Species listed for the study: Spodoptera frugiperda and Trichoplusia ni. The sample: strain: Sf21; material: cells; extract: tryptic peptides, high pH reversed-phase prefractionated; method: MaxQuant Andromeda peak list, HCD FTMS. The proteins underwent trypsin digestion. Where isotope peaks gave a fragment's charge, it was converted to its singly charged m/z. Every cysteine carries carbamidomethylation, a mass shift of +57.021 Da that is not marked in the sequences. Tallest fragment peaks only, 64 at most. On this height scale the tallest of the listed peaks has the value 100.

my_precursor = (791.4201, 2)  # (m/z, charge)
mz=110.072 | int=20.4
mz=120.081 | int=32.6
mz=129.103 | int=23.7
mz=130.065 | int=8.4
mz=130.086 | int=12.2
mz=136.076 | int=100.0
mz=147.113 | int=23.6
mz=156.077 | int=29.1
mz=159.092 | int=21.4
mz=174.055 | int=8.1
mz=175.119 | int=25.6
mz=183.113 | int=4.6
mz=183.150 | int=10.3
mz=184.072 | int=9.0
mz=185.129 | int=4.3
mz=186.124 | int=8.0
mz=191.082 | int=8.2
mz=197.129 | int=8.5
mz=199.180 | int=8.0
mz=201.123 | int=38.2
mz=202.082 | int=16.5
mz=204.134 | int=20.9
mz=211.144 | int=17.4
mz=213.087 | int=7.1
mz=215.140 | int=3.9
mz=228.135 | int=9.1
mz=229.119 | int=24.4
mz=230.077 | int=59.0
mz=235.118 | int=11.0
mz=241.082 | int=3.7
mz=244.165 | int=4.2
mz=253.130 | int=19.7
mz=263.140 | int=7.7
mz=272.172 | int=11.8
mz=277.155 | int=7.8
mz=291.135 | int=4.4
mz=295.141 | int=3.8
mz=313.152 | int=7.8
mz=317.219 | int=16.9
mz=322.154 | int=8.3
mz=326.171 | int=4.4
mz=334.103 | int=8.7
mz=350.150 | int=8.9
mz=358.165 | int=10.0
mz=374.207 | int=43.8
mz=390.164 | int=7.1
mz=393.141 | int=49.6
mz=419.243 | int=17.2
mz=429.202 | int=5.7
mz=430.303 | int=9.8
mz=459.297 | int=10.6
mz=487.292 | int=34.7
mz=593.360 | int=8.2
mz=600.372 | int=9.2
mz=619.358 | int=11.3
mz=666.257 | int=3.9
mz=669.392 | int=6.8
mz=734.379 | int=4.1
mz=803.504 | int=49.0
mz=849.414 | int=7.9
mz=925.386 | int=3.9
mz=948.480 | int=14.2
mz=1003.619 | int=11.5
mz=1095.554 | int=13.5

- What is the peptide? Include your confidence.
  NDYWSIPLYLIGK - almost certain

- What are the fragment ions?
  {"y(1)": 147.113, "y(2)": 204.134, "y(3)": 317.219, "y(4)": 430.303, "y(7)": 803.504, "y(9)": 1003.619, "b(2)": 230.077, "b(3)": 393.141, "b(5)": 666.257, "y(1)-H2O": 129.103, "y(1)-NH3": 130.086, "y(2)-H2O": 186.124, "a(2)": 202.082, "internal PLY": 374.207, "internal IPLY": 487.292, "internal PLYLI": 600.372, "immonium Y": 136.076, "immonium W": 159.092}

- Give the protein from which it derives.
  Organic cation transporter protein-like (LOC118274067, A0A2H1VFS1, Spodoptera frugiperda), residues 420 to 432.

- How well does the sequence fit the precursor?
  The calculated m/z is 791.4192, so the error is +1.1 ppm.

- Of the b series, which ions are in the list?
  b2, b3 and b5.

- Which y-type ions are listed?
  y1, y2, y3, y4, y7 and y9.